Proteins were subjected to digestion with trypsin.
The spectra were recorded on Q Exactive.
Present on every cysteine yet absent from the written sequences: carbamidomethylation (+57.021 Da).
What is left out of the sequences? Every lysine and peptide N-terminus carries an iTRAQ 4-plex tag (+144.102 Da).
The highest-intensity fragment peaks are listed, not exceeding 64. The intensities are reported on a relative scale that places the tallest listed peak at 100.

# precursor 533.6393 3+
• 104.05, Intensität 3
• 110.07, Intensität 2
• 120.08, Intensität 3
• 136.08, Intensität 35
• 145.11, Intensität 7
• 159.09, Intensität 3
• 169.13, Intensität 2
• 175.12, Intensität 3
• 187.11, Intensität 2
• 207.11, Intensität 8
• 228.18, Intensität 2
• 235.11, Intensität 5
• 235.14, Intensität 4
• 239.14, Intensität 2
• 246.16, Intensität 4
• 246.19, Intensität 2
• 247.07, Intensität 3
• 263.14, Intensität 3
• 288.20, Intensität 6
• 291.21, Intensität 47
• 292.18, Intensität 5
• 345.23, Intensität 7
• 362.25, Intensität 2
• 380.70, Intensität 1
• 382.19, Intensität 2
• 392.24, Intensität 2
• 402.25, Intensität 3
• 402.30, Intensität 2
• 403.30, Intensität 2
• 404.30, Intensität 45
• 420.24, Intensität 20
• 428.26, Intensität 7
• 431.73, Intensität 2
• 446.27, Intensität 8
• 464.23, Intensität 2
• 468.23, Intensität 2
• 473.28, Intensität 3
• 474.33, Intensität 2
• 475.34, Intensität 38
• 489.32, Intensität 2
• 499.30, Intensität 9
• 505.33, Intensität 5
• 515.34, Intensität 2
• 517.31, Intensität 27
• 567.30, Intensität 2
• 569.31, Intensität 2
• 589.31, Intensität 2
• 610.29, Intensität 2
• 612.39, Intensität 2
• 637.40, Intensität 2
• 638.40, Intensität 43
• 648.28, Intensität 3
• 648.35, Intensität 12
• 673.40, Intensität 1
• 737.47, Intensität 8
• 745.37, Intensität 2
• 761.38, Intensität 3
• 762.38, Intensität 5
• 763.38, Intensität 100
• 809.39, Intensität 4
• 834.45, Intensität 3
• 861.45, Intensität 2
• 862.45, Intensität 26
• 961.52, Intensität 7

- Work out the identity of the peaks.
  291.21  y1 +K
404.30  y2 +L
475.34  y3 +A
638.40  y4 +Y
737.47  y5 +V
246.16  b1 +T
345.23  b2 +V
446.27  b3 +T
517.31  b4 +A
648.35  b5 +M
763.38  b6 +D
862.45  b7 +V
961.52  b8 +V
428.26  b3-H2O
499.30  b4-H2O
745.37  b6-H2O
489.32  a4
834.45  a7
207.11  int(YA-CO)
235.11  int(YA)
235.14  int(VY-CO)
247.07  int(MD)
263.14  int(VY)
104.05  immonium M
136.08  immonium Y
145.11  whole tag

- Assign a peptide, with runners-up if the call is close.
  TVTAMDVVYALK - 0.99

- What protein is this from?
  Histone H4 (H4c1, P62806), residues 81 to 92; the same sequence is also encoded elsewhere (other genes: 1).

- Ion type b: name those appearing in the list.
  b1, b2, b3, b4, b5, b6, b7 and b8.

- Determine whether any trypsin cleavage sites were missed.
  None.